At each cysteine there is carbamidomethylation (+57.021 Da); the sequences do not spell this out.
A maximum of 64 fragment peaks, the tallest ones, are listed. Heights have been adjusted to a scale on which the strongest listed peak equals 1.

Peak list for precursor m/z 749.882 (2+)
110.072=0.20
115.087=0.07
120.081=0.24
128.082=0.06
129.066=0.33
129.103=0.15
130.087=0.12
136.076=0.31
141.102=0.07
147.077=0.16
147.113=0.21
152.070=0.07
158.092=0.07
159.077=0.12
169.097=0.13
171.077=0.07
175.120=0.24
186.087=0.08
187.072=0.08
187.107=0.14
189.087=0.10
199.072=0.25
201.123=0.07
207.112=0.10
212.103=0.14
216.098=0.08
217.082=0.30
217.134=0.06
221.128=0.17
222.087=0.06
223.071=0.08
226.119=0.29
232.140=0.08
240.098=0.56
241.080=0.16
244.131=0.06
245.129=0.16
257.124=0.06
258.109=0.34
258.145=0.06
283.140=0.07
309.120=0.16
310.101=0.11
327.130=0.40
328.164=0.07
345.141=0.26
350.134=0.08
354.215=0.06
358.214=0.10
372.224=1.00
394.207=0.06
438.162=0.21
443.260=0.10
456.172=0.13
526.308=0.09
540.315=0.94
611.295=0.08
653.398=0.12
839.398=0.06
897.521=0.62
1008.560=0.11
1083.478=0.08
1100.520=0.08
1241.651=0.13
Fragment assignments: 147.113: y1 +K, 372.224: y3 +PQ, 443.260: y4 +A, 540.315: y5 +P, 653.398: y6 +L, 897.521: y8 +PF, 1241.651: y11 +SEQ, 258.109: b2 +EQ, 345.141: b3 +S, 129.103: y1-H2O, 130.087: y1-NH3, 258.145: y2-NH3, 354.215: y3-H2O, 1008.560: y9-NH3, 240.098: b2-H2O, 241.080: b2-NH3, 327.130: b3-H2O, 456.172: b4-H2O, 141.102: internal-PA-CO, 169.097: internal-PA, 189.087: internal-SE-CO, 199.072: internal-SE-H2O, 216.098: internal-QS, 217.082: internal-SE, 217.134: internal-PF-CO, 226.119: internal-QP, 245.129: internal-PF, 358.214: internal-PFL, 394.207: internal-PAPQ, 120.081: imm(F)
ID: EQSEQPFLPAPQK
Confidence: very strong, 99%
Modifications: none
Backbone bonds with an ion: 8 of 12
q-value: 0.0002

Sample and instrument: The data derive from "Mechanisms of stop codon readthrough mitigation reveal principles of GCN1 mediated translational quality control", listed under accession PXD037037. Organisms in this study: Caenorhabditis elegans and Homo sapiens. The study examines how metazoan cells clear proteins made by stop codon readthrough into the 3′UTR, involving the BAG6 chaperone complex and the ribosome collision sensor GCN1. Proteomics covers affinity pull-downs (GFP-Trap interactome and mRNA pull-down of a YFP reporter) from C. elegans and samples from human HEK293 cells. Protein cleavage by trypsin. Run on Q Exactive HF, fragmented with HCD.